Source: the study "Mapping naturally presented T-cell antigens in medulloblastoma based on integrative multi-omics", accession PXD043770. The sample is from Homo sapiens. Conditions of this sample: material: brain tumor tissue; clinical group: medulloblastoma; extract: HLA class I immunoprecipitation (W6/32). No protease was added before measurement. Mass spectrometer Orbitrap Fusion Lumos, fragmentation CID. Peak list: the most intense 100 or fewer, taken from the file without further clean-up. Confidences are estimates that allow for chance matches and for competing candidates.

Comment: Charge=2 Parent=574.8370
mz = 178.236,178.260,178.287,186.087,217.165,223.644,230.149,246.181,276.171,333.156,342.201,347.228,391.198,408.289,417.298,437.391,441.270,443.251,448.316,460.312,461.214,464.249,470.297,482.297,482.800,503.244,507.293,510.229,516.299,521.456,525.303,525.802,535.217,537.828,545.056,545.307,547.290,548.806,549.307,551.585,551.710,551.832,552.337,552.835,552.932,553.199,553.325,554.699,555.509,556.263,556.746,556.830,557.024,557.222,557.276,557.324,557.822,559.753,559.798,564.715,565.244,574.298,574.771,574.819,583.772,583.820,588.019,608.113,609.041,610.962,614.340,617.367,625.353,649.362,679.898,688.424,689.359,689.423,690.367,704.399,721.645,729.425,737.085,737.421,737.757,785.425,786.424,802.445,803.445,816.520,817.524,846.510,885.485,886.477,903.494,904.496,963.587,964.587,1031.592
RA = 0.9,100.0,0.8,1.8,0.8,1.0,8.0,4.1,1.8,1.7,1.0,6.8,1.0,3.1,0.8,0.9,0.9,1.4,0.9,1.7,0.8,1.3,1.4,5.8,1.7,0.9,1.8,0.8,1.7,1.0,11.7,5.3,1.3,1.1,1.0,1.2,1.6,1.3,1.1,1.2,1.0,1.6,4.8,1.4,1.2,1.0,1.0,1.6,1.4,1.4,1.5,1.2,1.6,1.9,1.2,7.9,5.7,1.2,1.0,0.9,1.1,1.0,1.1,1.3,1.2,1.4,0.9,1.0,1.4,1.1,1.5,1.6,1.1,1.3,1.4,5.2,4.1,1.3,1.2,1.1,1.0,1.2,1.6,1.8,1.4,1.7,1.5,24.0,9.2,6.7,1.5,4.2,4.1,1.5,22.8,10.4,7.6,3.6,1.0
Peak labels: 186.09 b2 | 246.18 y2 | 333.16 b3 | 342.20 internal DII | 347.23 y3 | 391.20 internal FKD | 443.25 internal DIIT | 460.31 y4 | 470.30 internal KDII | 482.30 y8²⁺ | 482.80 y8²⁺ M+1 | 507.29 b9-H2O²⁺ | 516.30 b9²⁺ | 688.42 y6 | 689.36 b6 | 689.42 y6 M+1 | 690.37 b6 M+1 | 785.43 b7-NH3 | 786.42 b7-NH3 M+1 | 802.45 b7 | 803.45 b7 M+1 | 816.52 y7 | 817.52 y7 M+1 | 885.49 b8-H2O | 903.49 b8 | 904.50 b8 M+1 | 963.59 y8 | 964.59 y8 M+1 | 1031.59 b9
Putative IDs:
* GQFKDIITKV | 0.99
Modified residues: none
Elemental formula: C53H89N13O15
Monoisotopic mass: 1147.6601 Da
Explained intensity: 38%
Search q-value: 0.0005
Observed mass: 1147.659 Da